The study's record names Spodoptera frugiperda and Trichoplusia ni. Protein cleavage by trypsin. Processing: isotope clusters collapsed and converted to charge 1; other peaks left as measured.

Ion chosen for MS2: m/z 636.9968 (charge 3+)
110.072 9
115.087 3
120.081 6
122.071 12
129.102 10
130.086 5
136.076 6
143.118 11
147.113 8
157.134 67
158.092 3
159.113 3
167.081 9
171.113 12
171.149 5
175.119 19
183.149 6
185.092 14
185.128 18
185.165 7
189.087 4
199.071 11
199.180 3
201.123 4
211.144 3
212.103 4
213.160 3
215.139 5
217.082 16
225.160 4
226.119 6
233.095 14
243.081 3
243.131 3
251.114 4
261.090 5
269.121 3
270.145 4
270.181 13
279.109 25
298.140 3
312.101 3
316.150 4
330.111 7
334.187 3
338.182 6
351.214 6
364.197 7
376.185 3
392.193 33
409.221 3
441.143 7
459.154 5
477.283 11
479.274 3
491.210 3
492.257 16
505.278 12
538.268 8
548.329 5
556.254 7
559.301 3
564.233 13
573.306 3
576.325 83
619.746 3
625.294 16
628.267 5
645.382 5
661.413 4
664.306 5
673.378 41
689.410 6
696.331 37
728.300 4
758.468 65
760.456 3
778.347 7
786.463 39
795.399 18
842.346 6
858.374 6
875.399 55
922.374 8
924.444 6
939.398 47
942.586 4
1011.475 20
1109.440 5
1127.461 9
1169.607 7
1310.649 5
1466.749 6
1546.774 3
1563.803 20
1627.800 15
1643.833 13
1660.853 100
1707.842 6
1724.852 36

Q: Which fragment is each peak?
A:
175.12	y1
409.22	y3
556.25	y4
728.30	y6
842.35	y7
939.40	y8
1627.80	y14
1724.85	y15
185.13	b2
158.09	y1-NH3
392.19	y3-NH3
492.26	y4-CH4SO
664.31	y6-CH4SO
778.35	y7-CH4SO
875.40	y8-CH4SO
922.37	y8-NH3
1310.65	y12-CH4SO
1466.75	y13-CH4SO
1563.80	y14-CH4SO
1660.85	y15-CH4SO
477.28	b9-NH3²⁺
157.13	a2
351.21	int. PPR
479.27	int. PRPQ
576.33	int. PPRPQ
673.38	int. PPRPQP
689.41	int. PRPQPL
120.08	Imm-F

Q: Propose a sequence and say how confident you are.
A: ALPPRPQPLPNGDM[Oxidation]FSR (0.99)

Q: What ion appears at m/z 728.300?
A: m/z 728.300: y6, the last 6 residues (GDMFSR), charge 1+.